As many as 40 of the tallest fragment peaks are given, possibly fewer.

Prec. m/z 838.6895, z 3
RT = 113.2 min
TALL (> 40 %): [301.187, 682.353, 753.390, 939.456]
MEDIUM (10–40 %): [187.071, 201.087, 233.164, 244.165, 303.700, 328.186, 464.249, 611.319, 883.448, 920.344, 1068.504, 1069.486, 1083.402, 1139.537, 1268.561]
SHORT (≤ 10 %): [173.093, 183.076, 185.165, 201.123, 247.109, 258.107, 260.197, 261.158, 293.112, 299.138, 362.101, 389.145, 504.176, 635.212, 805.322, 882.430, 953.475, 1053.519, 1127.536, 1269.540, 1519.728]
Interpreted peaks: y2 +PK (244.165), y3 +G (301.187), y4 +Y (464.249), y5 +F (611.319), y6 +A (682.353), y7 +A (753.390), y8 +E (882.430), y9 +G (939.456), y10 +E (1068.504), y11 +A (1139.537), y12 +E (1268.561), b4 (389.145), b5 +D (504.176), b6 +M (635.212), b8 +GL (805.322), b9 +D (920.344), b10 +Y (1083.402), internal EA-CO (173.093), internal EA-H2O (183.076), internal EG (187.071), internal EA (201.087), internal AEG (258.107), internal YE (293.112), internal MDD (362.101)
Peptide matches:
1. AAMDDMGLDYYEAEGEAAFYGPK 0.99
Molecular formula: C111H156N24O39S2
Calculated mass: 2513.0403 Da
Bond coverage: 17 of 22
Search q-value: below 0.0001
Organism: Streptococcus mutans
Precursor neutral mass: 2513.047 Da
Order not fixed by the main ion series: A1-D4, G7-L8, P22-K23

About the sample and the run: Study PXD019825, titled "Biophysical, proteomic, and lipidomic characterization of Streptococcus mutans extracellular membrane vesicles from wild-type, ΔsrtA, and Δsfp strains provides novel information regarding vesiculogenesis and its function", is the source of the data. The origin of the sample is Streptococcus mutans serotype C. Sample conditions: material: cytoplasmic membrane; medium: Terleckyj defined medium; genotype: srtA deletion. Protein cleavage by trypsin. Instrument | Q Exactive HF.